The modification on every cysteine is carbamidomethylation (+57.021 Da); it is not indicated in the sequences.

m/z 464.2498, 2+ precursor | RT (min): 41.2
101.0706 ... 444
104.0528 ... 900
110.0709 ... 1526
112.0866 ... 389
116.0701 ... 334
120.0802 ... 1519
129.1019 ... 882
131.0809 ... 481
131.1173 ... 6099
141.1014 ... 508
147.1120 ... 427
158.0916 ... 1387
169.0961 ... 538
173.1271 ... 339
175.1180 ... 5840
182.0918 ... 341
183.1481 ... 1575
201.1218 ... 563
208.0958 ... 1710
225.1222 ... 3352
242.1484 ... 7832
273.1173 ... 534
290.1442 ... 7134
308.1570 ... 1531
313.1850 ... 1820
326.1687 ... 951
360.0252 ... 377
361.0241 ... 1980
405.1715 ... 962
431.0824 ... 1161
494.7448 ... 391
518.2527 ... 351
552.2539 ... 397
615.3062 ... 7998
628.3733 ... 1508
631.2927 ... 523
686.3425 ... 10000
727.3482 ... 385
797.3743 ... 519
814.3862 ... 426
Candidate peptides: {"LQAPLDDR": "99%"}
Modifications: none
Formula: C39H66N12O14
Precursor mass error: +3.1 ppm
Explained intensity: 69%
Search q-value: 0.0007
Order not shown by the fragments: L1-Q2
Peak labels:
175.12  y1
290.14  y2
405.17  y3
518.25  y4
615.31  y5
308.16  y5^2
686.34  y6
242.15  b2
313.19  b3
158.09  y1-17
273.12  y2-17
797.37  y7-17
225.12  b2-17
141.10  int. AP-28
169.10  int. AP
326.17  int. PLD
101.07  imm(Q)
112.09  imm(R-17)

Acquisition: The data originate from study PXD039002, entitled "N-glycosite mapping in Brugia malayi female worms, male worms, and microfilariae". Taxon: Brugia malayi. Sample conditions: material: whole worms; time: adult female; treatment: PNGase F deglycosylation in 18O water; extract: total tryptic peptides (no enrichment). Digested with trypsin. Data were collected with HCD fragmentation on Q Exactive.